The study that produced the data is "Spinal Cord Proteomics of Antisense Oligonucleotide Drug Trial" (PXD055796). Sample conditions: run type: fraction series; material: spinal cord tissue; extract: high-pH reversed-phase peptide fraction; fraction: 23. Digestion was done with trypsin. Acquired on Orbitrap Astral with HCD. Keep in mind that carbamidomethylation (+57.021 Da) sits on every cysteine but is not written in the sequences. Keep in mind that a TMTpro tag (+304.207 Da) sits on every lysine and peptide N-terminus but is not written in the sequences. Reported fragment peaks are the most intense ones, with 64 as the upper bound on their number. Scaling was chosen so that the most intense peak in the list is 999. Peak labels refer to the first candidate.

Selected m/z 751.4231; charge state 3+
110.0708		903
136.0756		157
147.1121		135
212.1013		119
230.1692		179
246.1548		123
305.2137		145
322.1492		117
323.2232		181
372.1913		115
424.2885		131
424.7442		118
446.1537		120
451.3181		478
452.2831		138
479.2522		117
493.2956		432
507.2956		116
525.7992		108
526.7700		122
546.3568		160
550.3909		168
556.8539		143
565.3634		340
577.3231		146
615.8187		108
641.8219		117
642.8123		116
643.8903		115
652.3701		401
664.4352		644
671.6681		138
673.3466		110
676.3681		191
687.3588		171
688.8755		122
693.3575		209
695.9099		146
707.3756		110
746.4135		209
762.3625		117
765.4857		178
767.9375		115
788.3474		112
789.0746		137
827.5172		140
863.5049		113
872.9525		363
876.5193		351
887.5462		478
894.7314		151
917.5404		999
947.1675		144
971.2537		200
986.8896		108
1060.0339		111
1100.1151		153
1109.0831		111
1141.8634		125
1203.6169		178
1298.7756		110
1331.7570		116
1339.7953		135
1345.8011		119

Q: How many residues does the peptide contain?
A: Residue count: 14.

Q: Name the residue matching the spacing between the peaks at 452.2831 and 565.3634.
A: The two peaks differ by 113.0803; this matches leucine or isoleucine (L/I), residue mass 113.0841.

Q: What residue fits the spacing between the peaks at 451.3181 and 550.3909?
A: Observed difference: 99.0728. Matching residue: valine (V). Residue mass: 99.0684.

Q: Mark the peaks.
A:
  110.0708 immonium H
  305.2137 intact tag
  424.2885 a1
  451.3181 y1
  452.2831 b1
  507.2956 b6(2+)
  550.3909 y2
  565.3634 b2
  664.4352 b3
  687.3588 b9(2+)
  688.8755 y9(2+)
  876.5193 b5

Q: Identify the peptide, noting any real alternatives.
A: FLVPDHVNM[+15.9949]SELVK - 99%

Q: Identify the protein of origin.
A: Microtubule-associated protein 1 light chain 3 alpha (MAP1LC3A, Q9H492), residues 52 to 65.

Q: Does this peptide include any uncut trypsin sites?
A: Missed sites: 0.